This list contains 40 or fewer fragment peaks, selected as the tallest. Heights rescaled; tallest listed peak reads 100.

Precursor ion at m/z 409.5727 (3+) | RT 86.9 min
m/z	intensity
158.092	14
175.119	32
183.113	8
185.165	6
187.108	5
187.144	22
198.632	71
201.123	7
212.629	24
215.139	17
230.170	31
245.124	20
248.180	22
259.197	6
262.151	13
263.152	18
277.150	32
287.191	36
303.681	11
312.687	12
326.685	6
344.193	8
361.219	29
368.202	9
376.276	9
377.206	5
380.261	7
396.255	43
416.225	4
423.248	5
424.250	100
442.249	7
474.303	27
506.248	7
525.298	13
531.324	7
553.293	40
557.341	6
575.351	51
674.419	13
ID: (tmt)-GHEVTLVSR
ID confidence: confident, 99%
Modified residues: a TMT 6/10/11-plex tag on the N-terminus; Molecular formula: C50[13C]4H92N15[15N]O16; Calculated mass: 1225.6982 Da; Matched intensity: 77%; Bond coverage: 8 of 8; Order taken from the database: none
Annotated peaks: y1 at 175.119, y2 at 262.151, y3 at 361.219, y4 at 474.303, y5 at 575.351, y6 at 674.419, b1 at 287.191, b2 at 424.250, b2++ at 212.629, b3 at 553.293, b3++ at 277.150, b4++ at 326.685, b5++ at 377.206, y1-NH3 at 158.092, y2-NH3 at 245.124, y3-NH3 at 344.193, y5-H2O at 557.341, b5-H2O++ at 368.202, a1 at 259.197, a2 at 396.255, a3 at 525.298, int(VT-H2O) at 183.113, int(VS) at 187.108, int(TL-CO) at 187.144, int(VT) at 201.123, int(TL) at 215.139, whole tag at 230.170

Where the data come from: The sample is from Homo sapiens. Digestion: trypsin. Which instrument and fragmentation? Q Exactive and HCD.